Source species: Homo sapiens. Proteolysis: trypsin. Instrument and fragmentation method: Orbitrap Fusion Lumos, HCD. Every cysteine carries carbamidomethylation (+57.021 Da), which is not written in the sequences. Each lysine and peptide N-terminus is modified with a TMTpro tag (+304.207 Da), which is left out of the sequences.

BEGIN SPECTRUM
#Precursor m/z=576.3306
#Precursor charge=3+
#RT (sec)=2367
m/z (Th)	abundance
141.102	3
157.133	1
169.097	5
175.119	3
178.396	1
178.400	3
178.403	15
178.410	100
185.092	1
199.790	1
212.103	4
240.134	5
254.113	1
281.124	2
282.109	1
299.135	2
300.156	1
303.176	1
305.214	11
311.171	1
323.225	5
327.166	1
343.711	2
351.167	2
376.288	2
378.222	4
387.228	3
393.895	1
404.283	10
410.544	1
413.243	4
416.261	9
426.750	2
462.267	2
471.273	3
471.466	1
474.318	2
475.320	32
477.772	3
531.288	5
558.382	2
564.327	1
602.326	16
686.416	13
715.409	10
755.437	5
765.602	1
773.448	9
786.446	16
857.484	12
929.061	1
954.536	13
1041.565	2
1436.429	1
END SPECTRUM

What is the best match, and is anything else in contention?
VAPNSPAAIADLQR [very strong]

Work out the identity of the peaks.
b(2)	475.32
y(7)	786.45
y(5)	602.33
y(9)	954.54
b(4)	686.42
y(8)	857.48
whole tag	305.21
y(6)	715.41
b(1)	404.28
y(3)	416.26
b(5)	773.45
b(5)-H2O	755.44
y(4)	531.29
int(AP)	169.10
int(PAA)	240.13
int(PN)	212.10
int(AP-CO)	141.10
y(1)	175.12
y(9)²⁺	477.77
int(PNS-H2O)	281.12
a(1)	376.29
int(PNS)	299.14
y(10)	1041.57
y(2)	303.18
int(SPAA)	327.17
int(IAD)	300.16
int(SP)	185.09

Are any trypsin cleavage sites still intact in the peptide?
None were missed.

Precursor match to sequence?
We calculate m/z 576.3306, so the error is +0.1 ppm.

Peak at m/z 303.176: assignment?
m/z 303.176, ion y(2), the last 2 residues (QR), charge 1+.

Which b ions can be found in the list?
b1, b2, b4 and b5.